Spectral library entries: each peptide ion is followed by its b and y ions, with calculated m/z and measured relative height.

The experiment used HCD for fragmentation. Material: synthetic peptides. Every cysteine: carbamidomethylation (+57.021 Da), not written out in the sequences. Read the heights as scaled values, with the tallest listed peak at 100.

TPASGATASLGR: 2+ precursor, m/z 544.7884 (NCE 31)
m=175.119 i=3 y1
m=199.108 i=38 b2
m=232.140 i=4 y2
m=270.145 i=29 b3
m=302.674 i=1 y6²⁺
m=338.193 i=1 y7²⁺
m=345.224 i=3 y3
m=357.177 i=14 b4
m=410.220 i=1 y9²⁺
m=414.198 i=3 b5
m=432.257 i=12 y4
m=445.738 i=2 y10²⁺
m=494.265 i=100 y11²⁺
m=503.294 i=17 y5
m=586.283 i=1 b7
m=604.341 i=37 y6
m=657.320 i=1 b8
m=675.378 i=18 y7
m=732.400 i=59 y8
m=744.352 i=1 b9
m=819.432 i=91 y9
m=857.436 i=1 b10
m=890.469 i=70 y10
m=987.522 i=5 y11

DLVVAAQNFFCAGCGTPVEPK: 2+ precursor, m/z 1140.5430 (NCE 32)
m=147.113 i=14 y1
m=229.118 i=66 b2
m=244.166 i=71 y2
m=328.187 i=81 b3
m=373.208 i=10 y3
m=427.255 i=15 b4
m=498.292 i=26 b5
m=569.329 i=100 y5
m=727.398 i=10 y7
m=944.451 i=27 y9
m=1015.488 i=17 y10
m=1175.518 i=20 y11
m=1322.587 i=25 y12
m=1583.698 i=17 y14

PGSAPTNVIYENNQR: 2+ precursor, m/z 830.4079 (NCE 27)
m=155.081 i=3 b2
m=175.119 i=1 y1
m=242.114 i=17 b3
m=313.151 i=41 b4
m=410.203 i=2 b5
m=511.251 i=2 b6
m=531.263 i=10 y4
m=625.294 i=8 b7
m=660.306 i=12 y5
m=674.336 i=28 y11²⁺
m=709.855 i=11 y12²⁺
m=724.362 i=18 b8
m=823.369 i=51 y6
m=837.446 i=11 b9
m=936.453 i=66 y7
m=1035.522 i=19 y8
m=1149.565 i=13 y9
m=1250.612 i=8 y10
m=1347.665 i=100 y11
m=1418.702 i=3 y12
m=1562.756 i=3 y14

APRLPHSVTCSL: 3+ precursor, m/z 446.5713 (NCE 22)
m=132.102 i=41 y1
m=219.134 i=23 y2
m=336.701 i=1 b6²⁺
m=379.165 i=2 y3
m=380.217 i=5 b7²⁺
m=429.751 i=8 b8²⁺
m=480.275 i=35 b9²⁺
m=560.290 i=53 b10²⁺
m=603.806 i=100 b11²⁺
m=672.394 i=2 b6
m=858.494 i=3 b8

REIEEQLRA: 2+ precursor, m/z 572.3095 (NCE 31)
m=246.156 i=5 y2
m=286.151 i=8 b2
m=359.240 i=4 y3
m=393.193 i=4 b6²⁺
m=399.235 i=7 b3
m=487.299 i=19 y4
m=527.786 i=43 b8²⁺
m=528.278 i=100 b4
m=616.341 i=23 y5
m=657.320 i=41 b5
m=745.384 i=13 y6
m=785.379 i=40 b6
m=858.468 i=25 y7
m=898.463 i=22 b7
m=987.511 i=29 y8

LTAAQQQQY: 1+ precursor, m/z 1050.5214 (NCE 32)
m=182.081 i=36 y1
m=215.139 i=35 b2
m=286.176 i=47 b3
m=310.140 i=47 y2
m=357.213 i=100 b4
m=438.198 i=24 y3
m=485.272 i=94 b5
m=566.257 i=17 y4
m=613.330 i=71 b6
m=694.315 i=5 y5
m=741.389 i=33 b7
m=765.353 i=2 y6
m=869.448 i=8 b8

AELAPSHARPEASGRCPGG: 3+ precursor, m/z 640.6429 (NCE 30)
m=201.087 i=21 b2
m=230.114 i=1 y3
m=314.171 i=20 b3
m=385.208 i=3 b4
m=390.144 i=1 y4
m=607.788 i=5 y12²⁺
m=676.318 i=5 y13²⁺
m=719.834 i=9 y14²⁺
m=768.360 i=100 y15²⁺
m=803.879 i=31 y16²⁺
m=860.421 i=24 y17²⁺
m=987.431 i=2 y10

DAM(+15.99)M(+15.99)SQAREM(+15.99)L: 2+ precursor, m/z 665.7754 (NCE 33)
m=132.102 i=4 y1
m=187.071 i=25 b2
m=279.137 i=16 y2
m=334.107 i=92 b3
m=408.180 i=5 y3
m=425.708 i=1 y7²⁺
m=462.189 i=6 b8²⁺
m=481.142 i=16 b4
m=499.226 i=5 y8²⁺
m=526.710 i=13 b9²⁺
m=564.281 i=46 y4
m=568.174 i=3 b5
m=572.743 i=24 y9²⁺
m=600.228 i=2 b10²⁺
m=608.262 i=2 y10²⁺
m=635.318 i=70 y5
m=696.233 i=2 b6
m=763.377 i=48 y6
m=767.270 i=4 b7
m=850.409 i=100 y7
m=923.371 i=8 b8
m=997.444 i=45 y8
m=1052.414 i=7 b9
m=1144.479 i=2 y9

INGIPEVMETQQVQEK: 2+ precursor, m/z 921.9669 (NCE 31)
m=147.113 i=7 y1
m=228.134 i=21 b2
m=276.155 i=5 y2
m=285.156 i=100 b3
m=398.240 i=8 b4
m=404.214 i=6 y3
m=503.282 i=6 y4
m=631.341 i=7 y5
m=723.351 i=26 y12²⁺
m=759.400 i=7 y6
m=860.447 i=12 y7
m=989.490 i=16 y8
m=1120.530 i=22 y9
m=1219.599 i=15 y10
m=1445.694 i=67 y12